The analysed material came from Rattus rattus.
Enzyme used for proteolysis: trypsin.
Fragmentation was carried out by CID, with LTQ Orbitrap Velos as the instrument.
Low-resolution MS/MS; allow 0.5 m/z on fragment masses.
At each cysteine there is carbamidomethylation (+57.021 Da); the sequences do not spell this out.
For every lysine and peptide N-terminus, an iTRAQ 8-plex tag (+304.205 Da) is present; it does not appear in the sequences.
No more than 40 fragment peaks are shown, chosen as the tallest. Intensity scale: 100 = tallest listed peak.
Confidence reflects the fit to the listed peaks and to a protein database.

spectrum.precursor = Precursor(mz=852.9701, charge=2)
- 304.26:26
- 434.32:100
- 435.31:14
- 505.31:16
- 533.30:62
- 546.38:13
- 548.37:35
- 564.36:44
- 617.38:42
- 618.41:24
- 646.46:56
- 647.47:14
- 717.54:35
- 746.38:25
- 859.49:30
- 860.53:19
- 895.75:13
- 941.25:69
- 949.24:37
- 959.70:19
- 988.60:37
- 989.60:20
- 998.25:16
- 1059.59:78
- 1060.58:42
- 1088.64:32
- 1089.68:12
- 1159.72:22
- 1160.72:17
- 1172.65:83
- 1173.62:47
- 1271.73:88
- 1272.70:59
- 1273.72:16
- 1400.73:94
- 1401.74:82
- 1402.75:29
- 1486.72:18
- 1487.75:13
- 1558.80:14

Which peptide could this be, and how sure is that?
- EVLAELEALEER: confident, 99%

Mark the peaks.
y2	304.26
b1	434.32
b1 isotope	435.31
a2	505.31
b2	533.30
y4	546.38
y5	617.38
b3	646.46
b3 isotope	647.47
b4	717.54
y6	746.38
y7	859.49
y7 isotope	860.53
b6	959.70
y8	988.60
y8 isotope	989.60
y9	1059.59
y9 isotope	1060.58
b7	1088.64
b7 isotope	1089.68
b8	1159.72
b8 isotope	1160.72
y10	1172.65
y10 isotope	1173.62
y11	1271.73

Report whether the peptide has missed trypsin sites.
No missed cleavages.

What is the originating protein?
Phosphoenolpyruvate carboxykinase [GTP], mitochondrial (Pck2, F1LQJ7, Rattus norvegicus), residues 652 to 663; the same sequence is also encoded elsewhere (other genes: 1).